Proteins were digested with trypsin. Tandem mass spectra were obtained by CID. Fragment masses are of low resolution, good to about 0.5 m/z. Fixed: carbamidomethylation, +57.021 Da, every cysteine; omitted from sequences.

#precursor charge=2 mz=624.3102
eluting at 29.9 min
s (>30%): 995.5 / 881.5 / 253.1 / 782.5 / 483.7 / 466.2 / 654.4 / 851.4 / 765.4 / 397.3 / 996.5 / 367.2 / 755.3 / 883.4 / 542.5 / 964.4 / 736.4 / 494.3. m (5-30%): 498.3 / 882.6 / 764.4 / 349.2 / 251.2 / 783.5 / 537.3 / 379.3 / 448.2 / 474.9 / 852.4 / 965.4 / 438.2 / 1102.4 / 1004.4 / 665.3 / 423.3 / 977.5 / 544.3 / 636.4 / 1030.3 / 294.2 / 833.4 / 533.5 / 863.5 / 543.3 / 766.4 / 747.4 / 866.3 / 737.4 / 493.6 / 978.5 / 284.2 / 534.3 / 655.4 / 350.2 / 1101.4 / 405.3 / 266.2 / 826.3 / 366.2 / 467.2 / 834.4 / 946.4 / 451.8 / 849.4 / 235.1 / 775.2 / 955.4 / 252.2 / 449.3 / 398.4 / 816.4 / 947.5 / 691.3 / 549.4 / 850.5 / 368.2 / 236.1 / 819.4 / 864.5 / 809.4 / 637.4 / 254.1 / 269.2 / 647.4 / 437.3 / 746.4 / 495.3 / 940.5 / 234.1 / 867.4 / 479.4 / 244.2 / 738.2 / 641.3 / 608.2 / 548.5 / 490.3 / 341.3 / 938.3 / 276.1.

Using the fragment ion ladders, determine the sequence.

The neutral mass of the precursor (m/z 624.3102, 2+) is 1246.606 Da.

y series read C-terminus first; origin at water plus a proton (19.018):
y2 284.2: +265.2 = a gap that could be H + K/Q
y3 397.3: +113.1 = L/I
y? 654.4: +257.1 = a gap that could be A + W, or C(+57.02) + P, or E + K/Q, or R + T
y? 782.5: +128.1 = K/Q
y? 881.5: +99.0 = V
y? 995.5: +114.0 = N
MH+ - last y ion: 252.1 = a gap that could be D + H

b-ion series, N-terminus onward, starting at 1.007 (a proton):
b2 253.1: +252.1 = a gap that could be D + H
b3 367.2: +114.1 = N
b4 466.2: +99.0 = V
b6 665.3: +199.1 = a gap that could be A + K/Q
b7 736.4: +71.1 = A
b8 851.4: +115.0 = D
b9 964.4: +113.0 = L/I
b10 1101.4: +137.0 = H
From: last b ion; to: whole peptide (MH+ - H2O); difference: 128.2 = K/Q

Across the two ladders, b 665.3 to the complement of y 654.4: 71.1 = A

Combined: [gap 252.1]NV(K/Q)AADLH(K/Q). These steps give only the mass of each gap. L stands for leucine or isoleucine, which have the same mass.

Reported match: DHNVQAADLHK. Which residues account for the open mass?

DH weighs 252.086, for the gap of 252.1.
Its calculated mass is 1246.605 Da, and the precursor gives 1246.606.

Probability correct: 99%
Explained peaks: 995.5: y9 | 881.5: y8 | 253.1: b2 | 782.5: y7 | 466.2: b4 | 654.4: y6 | 851.4: b8 | 397.3: y3 | 996.5: y9 isotope | 367.2: b3 | 964.4: b9 | 736.4: b7 | 498.3: y9 2+ | 882.6: y8 isotope | 764.4: y7-H2O | 349.2: b3-H2O | 783.5: y7 isotope | 379.3: y3-H2O | 448.2: b4-H2O | 852.4: b8 isotope | 965.4: b9 isotope | 438.2: a4 | 665.3: b6 | 977.5: y9-H2O | 636.4: y6-H2O | 833.4: b8-H2O | 863.5: y8-H2O | 737.4: b7 isotope | 284.2: y2 | 655.4: y6 isotope | 1101.4: b10 | 266.2: y2-H2O | 467.2: b4 isotope | 946.4: b9-H2O | 235.1: b2-H2O | 398.4: y3 isotope | 368.2: b3 isotope | 647.4: b6-H2O